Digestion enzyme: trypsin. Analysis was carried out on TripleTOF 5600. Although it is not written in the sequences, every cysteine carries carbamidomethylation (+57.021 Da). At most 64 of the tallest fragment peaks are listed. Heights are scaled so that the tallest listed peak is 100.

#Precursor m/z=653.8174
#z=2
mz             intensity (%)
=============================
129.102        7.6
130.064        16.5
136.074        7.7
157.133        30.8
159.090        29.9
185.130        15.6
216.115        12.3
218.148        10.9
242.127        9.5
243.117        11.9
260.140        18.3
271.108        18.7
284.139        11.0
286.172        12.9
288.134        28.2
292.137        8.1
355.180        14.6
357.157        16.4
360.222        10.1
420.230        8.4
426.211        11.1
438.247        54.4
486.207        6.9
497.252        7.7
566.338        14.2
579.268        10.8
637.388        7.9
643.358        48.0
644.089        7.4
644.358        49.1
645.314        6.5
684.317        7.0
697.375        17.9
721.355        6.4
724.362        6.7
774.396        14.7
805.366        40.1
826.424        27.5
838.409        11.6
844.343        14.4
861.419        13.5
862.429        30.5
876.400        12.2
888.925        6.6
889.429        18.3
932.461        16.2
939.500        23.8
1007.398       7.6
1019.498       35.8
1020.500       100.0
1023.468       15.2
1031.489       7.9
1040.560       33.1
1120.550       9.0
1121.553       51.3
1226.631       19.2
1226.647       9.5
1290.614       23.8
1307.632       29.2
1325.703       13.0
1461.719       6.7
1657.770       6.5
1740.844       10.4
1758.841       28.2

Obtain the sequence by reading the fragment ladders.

The precursor appears at m/z 653.8174 with charge 2+; its neutral mass is 1305.620 Da.

The y ladder begins at 19.018 (water plus a proton) and is read from the C-terminus:
y2 218.148: +199.130 = perhaps A + K (order unknown)
y4 360.222: +142.074 = perhaps A + A
y6 643.358: +283.136 = perhaps P + W (order unknown)
y7 774.396: +131.038 = M
y8 861.419: +87.023 = S
y9 932.461: +71.042 = A
y10 1019.498: +87.037 = S
y11 1120.550: +101.052 = T
From: last y ion; to: whole peptide (MH+); difference: 186.08 = W

These singly charged ions give only part of the sequence: WTSASM[gap 283.136][gap 142.074][gap 199.130].

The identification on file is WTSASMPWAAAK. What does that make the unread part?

283.136: PW, 283.132 by calculation
142.074: AA, 142.074 by calculation
199.130: AK, 199.132 by calculation
Its calculated mass is 1305.618 Da, and the precursor gives 1305.620.

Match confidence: 99%
Marked peaks: y(1)-H2O+ = 129.10; immonium W = 159.09; y(2)+ = 218.15; a(2)+ = 260.14; b(2)+ = 288.13; b(3)-H2O+ = 357.16; y(4)+ = 360.22; PWAA internal = 426.21; PWAAA internal = 497.25; y(6)+ = 643.36; precursor-NH3++ = 645.31; y(7)+ = 774.40; y(8)+ = 861.42; y(9)+ = 932.46; y(10)+ = 1019.50; y(11)+ = 1120.55